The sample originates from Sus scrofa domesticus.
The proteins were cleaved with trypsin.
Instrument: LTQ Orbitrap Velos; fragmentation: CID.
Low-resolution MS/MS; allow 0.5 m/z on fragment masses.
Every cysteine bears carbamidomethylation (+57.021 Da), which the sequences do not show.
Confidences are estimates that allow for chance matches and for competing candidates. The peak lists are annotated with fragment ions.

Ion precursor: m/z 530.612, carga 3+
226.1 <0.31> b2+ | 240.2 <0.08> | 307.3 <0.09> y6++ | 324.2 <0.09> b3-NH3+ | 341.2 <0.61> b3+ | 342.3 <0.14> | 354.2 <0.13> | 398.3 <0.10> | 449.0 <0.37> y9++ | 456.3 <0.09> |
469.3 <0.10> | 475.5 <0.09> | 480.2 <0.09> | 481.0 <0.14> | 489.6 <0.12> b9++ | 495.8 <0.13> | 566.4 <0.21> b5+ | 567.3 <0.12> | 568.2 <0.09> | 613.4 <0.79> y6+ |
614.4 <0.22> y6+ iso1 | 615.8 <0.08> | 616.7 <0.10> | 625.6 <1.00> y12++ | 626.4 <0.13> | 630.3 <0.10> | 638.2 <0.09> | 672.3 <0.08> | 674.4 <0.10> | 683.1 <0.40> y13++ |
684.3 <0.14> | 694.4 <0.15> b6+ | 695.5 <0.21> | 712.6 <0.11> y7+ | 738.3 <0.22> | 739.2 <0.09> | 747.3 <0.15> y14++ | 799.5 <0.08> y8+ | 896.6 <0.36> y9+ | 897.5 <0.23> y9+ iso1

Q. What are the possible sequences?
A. {"PQDPQKPSVPSQGPK": "99%"}

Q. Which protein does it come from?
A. Ciliary microtubule inner protein 3 (A0A4X1SHK7), residues 2 to 16.

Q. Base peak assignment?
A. m/z 625.6: y12++, the last 12 residues (PQKPSVPSQGPK), charge 2+.